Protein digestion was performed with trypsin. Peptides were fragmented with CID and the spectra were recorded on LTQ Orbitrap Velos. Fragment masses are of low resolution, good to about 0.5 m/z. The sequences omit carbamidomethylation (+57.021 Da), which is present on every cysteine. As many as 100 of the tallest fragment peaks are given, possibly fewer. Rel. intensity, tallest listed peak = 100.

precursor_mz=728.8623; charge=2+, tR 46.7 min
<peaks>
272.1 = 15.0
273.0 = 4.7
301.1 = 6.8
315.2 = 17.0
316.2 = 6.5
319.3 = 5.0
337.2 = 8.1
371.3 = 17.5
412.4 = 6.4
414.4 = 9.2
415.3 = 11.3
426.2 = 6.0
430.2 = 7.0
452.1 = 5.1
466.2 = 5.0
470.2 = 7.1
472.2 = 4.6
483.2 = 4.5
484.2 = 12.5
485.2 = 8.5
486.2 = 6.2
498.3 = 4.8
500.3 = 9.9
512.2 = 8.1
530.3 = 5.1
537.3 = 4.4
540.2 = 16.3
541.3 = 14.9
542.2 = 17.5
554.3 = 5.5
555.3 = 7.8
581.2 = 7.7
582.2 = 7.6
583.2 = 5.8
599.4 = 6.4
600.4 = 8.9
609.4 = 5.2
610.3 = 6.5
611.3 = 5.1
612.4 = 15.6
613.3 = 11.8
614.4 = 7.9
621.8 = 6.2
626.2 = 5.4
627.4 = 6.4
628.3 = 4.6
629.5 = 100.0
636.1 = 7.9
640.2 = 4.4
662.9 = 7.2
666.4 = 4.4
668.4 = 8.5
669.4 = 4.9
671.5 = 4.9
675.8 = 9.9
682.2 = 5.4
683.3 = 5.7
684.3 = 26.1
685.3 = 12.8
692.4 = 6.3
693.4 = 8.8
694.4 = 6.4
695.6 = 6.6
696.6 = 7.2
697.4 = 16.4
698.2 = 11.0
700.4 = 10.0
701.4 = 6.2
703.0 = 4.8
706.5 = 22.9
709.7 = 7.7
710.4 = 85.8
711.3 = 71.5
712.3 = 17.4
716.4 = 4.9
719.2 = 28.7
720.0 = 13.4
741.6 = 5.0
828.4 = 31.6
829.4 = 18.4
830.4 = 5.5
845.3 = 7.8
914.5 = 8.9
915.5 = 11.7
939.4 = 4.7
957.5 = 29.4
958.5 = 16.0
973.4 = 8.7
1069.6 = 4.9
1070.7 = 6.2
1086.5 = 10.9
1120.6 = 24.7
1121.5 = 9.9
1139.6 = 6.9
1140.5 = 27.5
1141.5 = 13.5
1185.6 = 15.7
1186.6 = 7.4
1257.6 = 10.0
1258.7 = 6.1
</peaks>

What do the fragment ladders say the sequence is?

For precursor m/z 728.8623 and charge 2+: neutral mass 1455.710 Da.

Reading from the C-terminal end, the y series starts at water plus a proton (19.018):
y2 272.1: +253.1 = a gap (could be P + R, in either order)
y3 371.3: +99.2 = V
y4 484.2: +112.9 = L/I
y5 555.3: +71.1 = A
y6 612.4: +57.1 = G
y8 828.4: +216.0 = a gap (could be D + T, or E + S, in either order)
y9 957.5: +129.1 = E
y10 1120.6: +163.1 = Y
y11 1257.6: +137.0 = H
Interval from the last y ion to the full peptide (MH+): 199.1 = a gap (could be A + K/Q, in either order)

b ions in order from the N-terminus, measured from a proton (1.007):
b? 337.2: +336.2 = an unresolved gap
b? 500.3: +163.1 = Y
b? 716.4: +216.1 = a gap (could be D + T, or E + S, in either order)
b? 845.3: +128.9 = E
b? 973.4: +128.1 = a gap (could be K/Q, or A + G, in either order)
b? 1086.5: +113.1 = L/I
b? 1185.6: +99.1 = V
Interval from the last b ion to the full peptide (MH+ less H2O): 253.1 = a gap (could be P + R, in either order)

Between the cleavages of b 716.4 and y 828.4, by the precursor mass: 87.1 = S

That gives {199.1}HYESEGALV{253.1}; these steps do not settle the rest. Read L as L or I.

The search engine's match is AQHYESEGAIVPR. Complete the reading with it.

199.1 Da is AQ, whose residues add up to 199.096.
253.1 Da is PR, whose residues add up to 253.154.
Its calculated mass is 1455.711 Da, and the precursor gives 1455.710.

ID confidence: almost certain
Explained peaks: 272.1 = y2 | 319.3 = b3-H2O | 337.2 = b3 | 371.3 = y3 | 472.2 = a4 | 483.2 = b4-NH3 | 484.2 = y4 | 500.3 = b4 | 555.3 = y5 | 612.4 = y6 | 629.5 = y11²⁺ | 693.4 = y12²⁺ | 716.4 = b6 | 828.4 = y8 | 829.4 = y8 13C | 845.3 = b7 | 957.5 = y9 | 958.5 = y9 13C | 973.4 = b9 | 1086.5 = b10 | 1120.6 = y10 | 1121.5 = y10 13C | 1185.6 = b11 | 1186.6 = b11 13C | 1257.6 = y11 | 1258.7 = y11 13C